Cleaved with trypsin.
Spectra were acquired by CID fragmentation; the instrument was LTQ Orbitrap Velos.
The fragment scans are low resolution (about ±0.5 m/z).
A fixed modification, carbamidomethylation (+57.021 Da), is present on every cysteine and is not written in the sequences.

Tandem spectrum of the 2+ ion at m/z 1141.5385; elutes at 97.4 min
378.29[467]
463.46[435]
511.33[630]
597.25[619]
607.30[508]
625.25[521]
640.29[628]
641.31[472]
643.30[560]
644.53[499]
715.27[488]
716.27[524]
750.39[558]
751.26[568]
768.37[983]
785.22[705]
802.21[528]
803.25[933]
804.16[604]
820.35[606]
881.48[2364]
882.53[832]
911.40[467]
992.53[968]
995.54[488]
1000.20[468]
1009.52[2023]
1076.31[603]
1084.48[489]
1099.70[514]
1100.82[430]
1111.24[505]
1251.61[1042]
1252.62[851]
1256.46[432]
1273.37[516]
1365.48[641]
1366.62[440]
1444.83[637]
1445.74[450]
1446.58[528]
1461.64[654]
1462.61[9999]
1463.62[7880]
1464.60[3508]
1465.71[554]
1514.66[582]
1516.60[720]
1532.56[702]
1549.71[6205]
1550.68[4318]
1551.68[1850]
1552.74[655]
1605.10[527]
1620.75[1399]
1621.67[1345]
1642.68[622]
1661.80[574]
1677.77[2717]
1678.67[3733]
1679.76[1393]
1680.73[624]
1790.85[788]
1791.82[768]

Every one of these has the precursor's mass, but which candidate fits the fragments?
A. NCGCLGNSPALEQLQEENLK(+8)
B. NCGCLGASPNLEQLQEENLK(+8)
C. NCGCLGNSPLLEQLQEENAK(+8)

Answer B: NCGCLGASPNLEQLQEENLK(+8).

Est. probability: 0.99
Assigned peaks: 511.33 is y4 | 640.29 is y5 | 768.37 is y6 | 881.48 is y7 | 1009.52 is y8 | 1251.61 is y10 | 1462.61 is y12 | 1549.71 is y13 | 1620.75 is y14 | 1677.77 is y15 | 1790.85 is y16 | 1084.48 is y19^2+ | 820.35 is b8 | 1273.37 is b12 | 1514.66 is b14 | 1642.68 is b15 | 750.39 is y6-18 | 751.26 is y6-17 | 992.53 is y8-17 | 715.27 is b7-18 | 716.27 is b7-17 | 802.21 is b8-18 | 803.25 is b8-17 | 1256.46 is b12-17 | 804.16 is b8-17 13C | 882.53 is y7 13C | 1252.62 is y10 13C | 1463.62 is y12 13C | 1550.68 is y13 13C | 1621.67 is y14 13C | 1791.82 is y16 13C